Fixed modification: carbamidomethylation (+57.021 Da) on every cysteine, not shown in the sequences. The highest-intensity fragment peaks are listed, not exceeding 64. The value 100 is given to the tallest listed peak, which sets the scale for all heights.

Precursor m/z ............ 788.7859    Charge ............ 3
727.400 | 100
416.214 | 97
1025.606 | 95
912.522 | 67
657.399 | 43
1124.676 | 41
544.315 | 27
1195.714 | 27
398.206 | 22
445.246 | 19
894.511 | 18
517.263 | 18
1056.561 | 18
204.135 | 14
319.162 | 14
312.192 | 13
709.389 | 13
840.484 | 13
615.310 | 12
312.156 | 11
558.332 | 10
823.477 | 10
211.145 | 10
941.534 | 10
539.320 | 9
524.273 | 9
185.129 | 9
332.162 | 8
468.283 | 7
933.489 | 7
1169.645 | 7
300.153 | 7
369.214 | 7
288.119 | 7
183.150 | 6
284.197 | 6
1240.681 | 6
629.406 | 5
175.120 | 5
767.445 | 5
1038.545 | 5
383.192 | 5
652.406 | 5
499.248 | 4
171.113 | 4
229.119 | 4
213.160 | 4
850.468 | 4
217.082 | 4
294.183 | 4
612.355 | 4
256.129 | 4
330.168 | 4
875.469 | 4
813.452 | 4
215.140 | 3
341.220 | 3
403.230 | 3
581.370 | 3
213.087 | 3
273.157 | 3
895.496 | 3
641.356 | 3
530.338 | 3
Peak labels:
204.135  y2
319.162  y3
416.214  y4
517.263  y5
727.400  y7
840.484  y8
941.534  y9
1056.561  y10
1169.645  y11
1240.681  y12
211.145  b2
445.246  b4
558.332  b5
657.399  b6
912.522  b9
1025.606  b10
1124.676  b11
1195.714  b12
398.206  y4-H2O
499.248  y5-H2O
709.389  y7-H2O
1038.545  y10-H2O
895.496  y18-NH3 2+
823.477  b8-H2O
894.511  b9-H2O
183.150  a2
530.338  a5
629.406  a6
171.113  int. VA
185.129  int. AI
213.087  int. PN[+0.9840]
213.160  int. LV
215.140  int. TL
217.082  int. DT
229.119  int. LD
256.129  int. PSA
284.197  int. AIV
294.183  int. TLP-H2O
312.156  int. LDT-H2O
312.192  int. TLP
330.168  int. LDT
332.162  int. PAY
369.214  int. PSAI
468.283  int. PSAIV
524.273  int. PLTPN[+0.9840]
539.320  int. PSAIVA
544.315  int. PAYLV
Interpretation: LPAYLVPSAIVALDTLPLTPN[+0.9840]GK (confident, 98%)
PTMs: deamidation on N21
Molecular formula: C111H182N24O32
Calculated mass: 2363.3352 Da
Precursor error: +0.3 ppm
Bonds covered: 16 of 22
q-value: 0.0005
From protein: Tyrocidine synthase 3 (tycC3, A0ABY3YY77)
Precursor neutral mass: 2363.336 Da

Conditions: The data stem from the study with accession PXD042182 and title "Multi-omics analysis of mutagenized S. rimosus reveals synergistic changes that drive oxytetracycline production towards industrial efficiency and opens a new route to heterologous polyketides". Taxonomy: Streptomyces rimosus subsp. rimosus. Cleavage enzyme: trypsin. MS/MS acquired on Q Exactive HF. Multiply charged fragments may be listed at their singly charged m/z, since the data were charge-deconvoluted.